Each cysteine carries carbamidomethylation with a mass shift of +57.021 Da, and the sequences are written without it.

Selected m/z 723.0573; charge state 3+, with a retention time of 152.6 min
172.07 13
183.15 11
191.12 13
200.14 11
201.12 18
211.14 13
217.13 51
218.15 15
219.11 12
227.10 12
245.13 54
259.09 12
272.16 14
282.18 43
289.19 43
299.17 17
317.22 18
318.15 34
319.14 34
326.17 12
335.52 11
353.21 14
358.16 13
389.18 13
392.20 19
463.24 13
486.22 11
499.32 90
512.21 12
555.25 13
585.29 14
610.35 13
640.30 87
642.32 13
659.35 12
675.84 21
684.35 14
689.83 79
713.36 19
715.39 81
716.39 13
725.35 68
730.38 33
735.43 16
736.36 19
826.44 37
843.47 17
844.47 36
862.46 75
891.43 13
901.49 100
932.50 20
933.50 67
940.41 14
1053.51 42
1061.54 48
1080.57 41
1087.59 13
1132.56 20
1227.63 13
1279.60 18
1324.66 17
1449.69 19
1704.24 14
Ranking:
1. NGFLNLALPFFAFSEPIAAK (prob. 99%)
PTMs: none
Elemental formula: C106H155N23O26
Precursor error: -0.6 ppm
Share of listed intensity explained: 43%
Bonds covered: 13 of 19
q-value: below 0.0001
Neutral mass: 2166.150 Da
Order not fixed by the main ion series: N1-G2, L4-L6, S14-E15, P16-I17, A19-K20
Annotation:
* 172.07 = b2
* 200.14 = y2-H2O
* 201.12 = y2-NH3
* 218.15 = y2
* 272.16 = y3-NH3
* 282.18 = ALP internal
* 289.19 = y3
* 299.17 = NLA internal
* 319.14 = b3
* 353.21 = PIAA internal
* 392.20 = PFF internal
* 499.32 = y5
* 610.35 = y6-H2O
* 642.32 = b6-NH3
* 659.35 = b6
* 713.36 = b7-NH3
* 715.39 = y7
* 730.38 = b7
* 826.44 = b8-NH3
* 843.47 = b8
* 862.46 = y8
* 933.50 = y9
* 1080.57 = y10
* 1087.59 = b10
* 1227.63 = y11

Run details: The origin of the sample is Mytilus edulis. The sample: material: digestive gland mitochondria; extract: phosphoprotein enrichment; treatment: hypoxia-reoxygenation (10 min anoxia, 15 min reoxygenation). The protein sample was treated with trypsin for digestion. Instrument used: Q Exactive.